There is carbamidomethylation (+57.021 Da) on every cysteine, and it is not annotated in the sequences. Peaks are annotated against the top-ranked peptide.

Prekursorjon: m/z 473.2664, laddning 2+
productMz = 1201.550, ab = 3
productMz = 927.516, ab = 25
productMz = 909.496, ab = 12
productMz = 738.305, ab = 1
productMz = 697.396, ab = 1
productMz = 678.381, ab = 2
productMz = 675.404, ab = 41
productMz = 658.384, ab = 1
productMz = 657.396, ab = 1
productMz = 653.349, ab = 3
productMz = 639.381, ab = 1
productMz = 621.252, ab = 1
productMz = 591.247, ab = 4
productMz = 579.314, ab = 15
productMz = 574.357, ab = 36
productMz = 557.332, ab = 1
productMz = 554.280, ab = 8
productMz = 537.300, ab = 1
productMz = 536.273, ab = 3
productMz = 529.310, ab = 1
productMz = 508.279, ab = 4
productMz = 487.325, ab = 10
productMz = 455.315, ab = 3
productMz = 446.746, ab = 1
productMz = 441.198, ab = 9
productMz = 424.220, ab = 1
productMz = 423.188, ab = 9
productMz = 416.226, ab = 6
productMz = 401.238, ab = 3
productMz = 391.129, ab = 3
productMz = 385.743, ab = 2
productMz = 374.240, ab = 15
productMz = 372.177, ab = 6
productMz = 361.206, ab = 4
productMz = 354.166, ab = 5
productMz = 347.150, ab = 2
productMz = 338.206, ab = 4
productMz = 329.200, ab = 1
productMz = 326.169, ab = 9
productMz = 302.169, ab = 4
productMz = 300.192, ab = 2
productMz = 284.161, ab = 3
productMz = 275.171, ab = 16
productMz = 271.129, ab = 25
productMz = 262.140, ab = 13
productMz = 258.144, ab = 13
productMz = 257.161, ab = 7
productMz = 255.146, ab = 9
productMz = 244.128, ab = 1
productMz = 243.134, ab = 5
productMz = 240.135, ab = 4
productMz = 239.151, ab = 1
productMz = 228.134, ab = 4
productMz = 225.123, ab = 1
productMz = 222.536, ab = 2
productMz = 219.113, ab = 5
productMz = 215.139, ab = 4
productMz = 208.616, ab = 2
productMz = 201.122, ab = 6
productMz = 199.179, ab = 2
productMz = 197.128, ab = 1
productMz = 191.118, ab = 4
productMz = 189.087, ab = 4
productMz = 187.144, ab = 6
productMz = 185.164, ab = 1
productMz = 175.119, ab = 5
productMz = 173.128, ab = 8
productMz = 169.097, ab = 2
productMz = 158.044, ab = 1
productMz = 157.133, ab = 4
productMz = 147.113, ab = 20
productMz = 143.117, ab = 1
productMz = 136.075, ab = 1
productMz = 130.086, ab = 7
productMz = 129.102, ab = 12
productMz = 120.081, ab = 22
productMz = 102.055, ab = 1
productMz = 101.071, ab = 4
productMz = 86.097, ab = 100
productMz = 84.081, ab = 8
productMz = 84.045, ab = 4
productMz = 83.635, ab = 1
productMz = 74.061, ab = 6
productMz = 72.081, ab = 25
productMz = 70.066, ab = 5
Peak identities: {"y(1) +K": 147.11, "y(2) +Q": 275.17, "y(3) +V": 374.24, "y(4) +L": 487.33, "y(5) +S": 574.36, "y(6) +T": 675.40, "y(6)++": 338.21, "b(1) +[Formyl]-E": 158.04, "b(2) +L": 271.13, "b(3) +T": 372.18, "y(1)-H2O": 129.10, "y(1)-NH3": 130.09, "y(2)-H2O": 257.16, "y(2)-NH3": 258.14, "y(5)-NH3": 557.33, "y(6)-H2O": 657.40, "y(6)-H2O++": 329.20, "y(7)-H2O++": 385.74, "b(3)-H2O": 354.17, "b(4)-H2O": 441.20, "b(5)-H2O": 554.28, "b(6)-H2O": 653.35, "a(2)": 243.13, "int SL-CO": 173.13, "int LT-CO": 187.14, "int TS": 189.09, "int LT-H2O": 197.13, "int SL": 201.12, "int LT": 215.14, "int VQ": 228.13, "int LTS-H2O": 284.16, "int SLV": 300.19, "int LTS": 302.17, "int TSLV": 401.24, "V immonium": 72.08, "T immonium": 74.06, "E-H2O immonium": 84.05, "K-NH3 immonium": 84.08, "L/I immonium": 86.10, "Q immonium": 101.07, "E immonium": 102.06}
Sequence: [Formyl]-ELTSLVQK (90%)
Mods: formylation on the N-terminus; Molecular formula: C41H72N10O15; Theoretical neutral mass: 944.5179 Da; Share of listed intensity explained: 69%; Bonds covered: 7 of 7; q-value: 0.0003; Observed mass: 944.518 Da; Residues the ladder does not order: none

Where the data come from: Sampled organism(s): Arabidopsis thaliana. Proximity labeling (TurboID) was used to identify proteins near the glutaredoxin-like protein ROXY9/CEPD in Arabidopsis roots, to understand how CEPDs activate nitrogen starvation response genes through TGA1/TGA4 transcription factors. Roots from UBQ10:HA2-TurboID-ROXY9 lines (cepd quadruple mutant background) and a UBQ10:HA2-TurboID control line, grown under full-nutrition or full-to-low nitrogen transfer regimes, were biotin-labeled in 4 independent experiments. Digestion of the proteins employed trypsin. Instrument of acquisition: Q Exactive HF. Fragments with a clear isotope pattern were recalculated as singly charged ions.